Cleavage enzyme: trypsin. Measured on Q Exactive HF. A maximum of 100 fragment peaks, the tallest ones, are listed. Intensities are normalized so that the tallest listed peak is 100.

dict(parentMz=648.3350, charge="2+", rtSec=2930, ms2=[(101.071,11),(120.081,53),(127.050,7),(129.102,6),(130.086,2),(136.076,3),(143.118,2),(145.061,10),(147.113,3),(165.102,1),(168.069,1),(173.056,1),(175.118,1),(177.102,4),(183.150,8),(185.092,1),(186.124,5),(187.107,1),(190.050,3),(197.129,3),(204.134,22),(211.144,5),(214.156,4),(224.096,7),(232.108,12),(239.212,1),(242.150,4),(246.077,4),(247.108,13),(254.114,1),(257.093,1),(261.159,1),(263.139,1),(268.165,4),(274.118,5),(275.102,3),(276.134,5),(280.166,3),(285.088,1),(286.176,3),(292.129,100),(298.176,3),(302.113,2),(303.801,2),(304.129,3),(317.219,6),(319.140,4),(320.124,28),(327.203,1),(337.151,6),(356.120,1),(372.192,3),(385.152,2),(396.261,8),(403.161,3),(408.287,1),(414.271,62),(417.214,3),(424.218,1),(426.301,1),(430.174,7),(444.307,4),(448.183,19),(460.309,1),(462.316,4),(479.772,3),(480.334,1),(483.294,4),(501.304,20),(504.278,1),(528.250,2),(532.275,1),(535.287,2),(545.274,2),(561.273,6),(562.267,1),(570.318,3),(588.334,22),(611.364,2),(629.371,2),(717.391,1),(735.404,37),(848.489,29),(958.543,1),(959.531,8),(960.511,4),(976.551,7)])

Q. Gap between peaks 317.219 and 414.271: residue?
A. Taking the difference yields 97.052, in agreement with proline (P), residue mass 97.053.

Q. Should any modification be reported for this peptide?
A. Yes, the peptide is modified: carbamidomethylation on the N-terminus.

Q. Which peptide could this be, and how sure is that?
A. [+57.0215]-DFQLFSSPLGK [strong]

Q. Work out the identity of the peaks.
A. 101.071 (imm. Q), 120.081 (imm. F), 129.102 (y1-H2O), 130.086 (y1-NH3), 145.061 (a1), 147.113 (y1), 173.056 (b1), 183.150 (internal PL-CO), 185.092 (internal SP), 186.124 (y2-H2O), 187.107 (y2-NH3), 204.134 (y2), 211.144 (internal PL), 242.150 (y5-H2O^2+), 261.159 (internal LF), 268.165 (internal PLG), 276.134 (internal FQ), 280.166 (internal SPL-H2O), 292.129 (a2), 298.176 (internal SPL), 302.113 (b2-H2O), 317.219 (y3), 320.124 (b2), 396.261 (y4-H2O), 414.271 (y4), 430.174 (b3-H2O), 448.183 (b3), 479.772 (y9-H2O^2+), 483.294 (y5-H2O), 501.304 (y5), 588.334 (y6), 717.391 (y7-H2O), 735.404 (y7), 848.489 (y8), 958.543 (y9-H2O), 976.551 (y9)

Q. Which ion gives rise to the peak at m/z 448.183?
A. The ion b3 accounts for m/z 448.183: the first 3 residues (DFQ), charge 1+.

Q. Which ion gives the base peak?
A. Ion a2 is the peak at m/z 292.129: the first 2 residues (DF), charge 1+, minus CO.